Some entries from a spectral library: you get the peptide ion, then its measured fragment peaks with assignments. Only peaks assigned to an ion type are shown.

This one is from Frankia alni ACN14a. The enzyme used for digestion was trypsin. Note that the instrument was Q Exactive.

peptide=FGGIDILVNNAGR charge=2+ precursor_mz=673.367
120.081:38 [imm F]; 143.118:28 [int(GI-CO)]; 158.092:5 [y1-NH3]; 171.113:9 [int(GI)]; 175.119:30 [y1]; 177.103:6 [a2]; 186.122:8 [int(VN-CO)]; 201.124:8 [int(ID-CO)];
205.097:26 [b2]; 214.119:12 [int(VN)]; 228.134:8 [int(GGI)]; 229.118:10 [int(ID)]; 232.141:6 [y2]; 262.119:60 [b3]; 286.140:13 [int(GID)]; 303.177:5 [y3];
342.205:6 [int(IDI)]; 343.162:20 [int(GGID)]; 347.208:38 [a4]; 375.203:6 [b4]; 417.216:15 [y4]; 462.234:7 [a5]; 472.219:10 [b5-H2O]; 490.229:23 [b5];
531.264:42 [y5]; 575.321:8 [a6]; 603.318:6 [b6]; 630.332:72 [y6]; 726.396:5 [y7-NH3]; 743.416:100 [y7]; 856.501:44 [y8]; 971.528:88 [y9];
1084.606:5 [y10]; 1141.632:8 [y11]; 1198.652:9 [y12]
Confidence: 99%

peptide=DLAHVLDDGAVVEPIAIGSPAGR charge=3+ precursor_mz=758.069
171.149:3 [int(VV-CO)]; 175.119:7 [y1]; 183.149:28 [int(PI-CO)]; 185.129:2 [int(LA)]; 185.165:9 [int(VL-CO)]; 199.144:3 [int(VV)]; 201.124:4 [a2]; 211.144:15 [int(PI)];
213.160:5 [int(VL)]; 229.118:9 [b2]; 282.181:19 [int(PIA)]; 326.170:2 [int(VEP)]; 328.186:2 [int(VLD)]; 383.204:5 [y4-NH3]; 395.268:3 [int(PIAI)]; 400.230:12 [y4];
409.222:3 [a4]; 437.215:12 [b4]; 468.726:3 [b9++]; 469.776:11 [y10++]; 487.262:13 [y5]; 504.243:5 [b10++]; 508.287:3 [a5]; 526.270:2 [y6-H2O];
527.256:3 [y6-NH3]; 536.283:18 [b5]; 544.284:57 [y6]; 553.778:4 [b11++]; 603.310:3 [b12++]; 649.368:9 [b6]; 657.369:32 [y7]; 697.398:9 [y15++];
711.380:6 [y8-NH3]; 728.406:51 [y8]; 841.492:10 [y9]; 879.419:9 [b8]; 920.533:3 [y10-H2O]; 921.524:4 [y10-NH3]; 936.443:17 [b9]; 938.544:100 [y10];
989.467:4 [b10-H2O]; 1007.480:77 [b10]; 1049.576:4 [y11-H2O]; 1067.585:19 [y11]; 1078.556:5 [a11]; 1106.549:52 [b11]; 1166.657:9 [y12]; 1205.615:11 [b12];
1334.661:20 [b13]
Confidence: 99%